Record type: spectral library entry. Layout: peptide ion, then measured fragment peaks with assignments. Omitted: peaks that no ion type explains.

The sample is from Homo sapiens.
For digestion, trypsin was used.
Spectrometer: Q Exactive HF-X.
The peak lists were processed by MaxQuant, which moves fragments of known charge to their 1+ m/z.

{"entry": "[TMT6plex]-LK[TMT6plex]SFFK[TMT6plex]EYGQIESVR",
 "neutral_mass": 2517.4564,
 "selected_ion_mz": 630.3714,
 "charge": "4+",
 "mz": [102.06, 112.09, 120.08, 136.08, 158.09, 175.12, 230.17, 315.26, 343.26, 361.22, 490.26, 603.35, 672.52, 700.51, 759.55, 787.55, 906.62, 934.62, 951.49, 1080.54, 1081.69, 1438.94, 1539.99, 1567.99, 1584.86, 1703.05, 1731.05, 1788.07, 1818.97, 1916.13, 2029.22, 2158.26, 2176.22, 2227.28, 2245.29, 2518.47],
 "RelativeIntensity": [3, 3, 7, 5, 6, 28, 37, 4, 6, 11, 3, 3, 3, 4, 3, 3, 7, 5, 9, 5, 4, 3, 5, 12, 3, 4, 4, 10, 4, 33, 7, 11, 4, 4, 3, 100],
 "assignment": ["immonium E", "immonium R-NH3", "immonium F", "immonium Y", "y1-NH3+", "y1+", "tag ion", "a1+", "b1+", "y3+", "y4+", "y5+", "a2+", "b2+", "a3+", "b3+", "a4+", "b4+", "y8+", "y9+", "b5+", "b6+", "a7+", "b7+", "y11+", "a8+", "b8+", "b9+", "y13+", "b10+", "b11+", "b12+", "y14+", "b13-H2O+", "b13+", "precursor+"]}
Reliability: 0.99

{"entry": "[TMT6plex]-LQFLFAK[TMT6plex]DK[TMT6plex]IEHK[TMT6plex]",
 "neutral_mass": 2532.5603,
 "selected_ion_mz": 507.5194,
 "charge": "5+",
 "mz": [101.07, 110.07, 120.08, 230.17, 315.26, 343.26, 376.28, 443.32, 471.31, 513.34, 544.33, 590.39, 601.36, 618.38, 624.37, 642.38, 691.40, 731.47, 755.46, 901.59, 1112.72, 1227.75, 1421.86, 1585.01, 1656.05, 1779.12, 1785.10, 1803.12, 1916.20, 2063.27],
 "RelativeIntensity": [3, 11, 65, 38, 5, 23, 21, 5, 64, 19, 2, 13, 3, 39, 4, 6, 6, 6, 3, 3, 17, 6, 3, 9, 34, 4, 5, 100, 21, 5],
 "assignment": ["immonium Q", "immonium H", "immonium F", "tag ion", "a1+", "b1+", "y1+", "a2+", "b2+", "y2+", "internal-AK[TMT6plex]D", "a3+", "b3-NH3+", "b3+", "y3-H2O+", "y3+", "internal-FAK[TMT6plex]D", "b4+", "y4+", "internal-AK[TMT6plex]DK[TMT6plex]", "y5+", "y6+", "b8+", "y7+", "y8+", "b9+", "y9-H2O+", "y9+", "y10+", "y11+"]}
Reliability: 0.99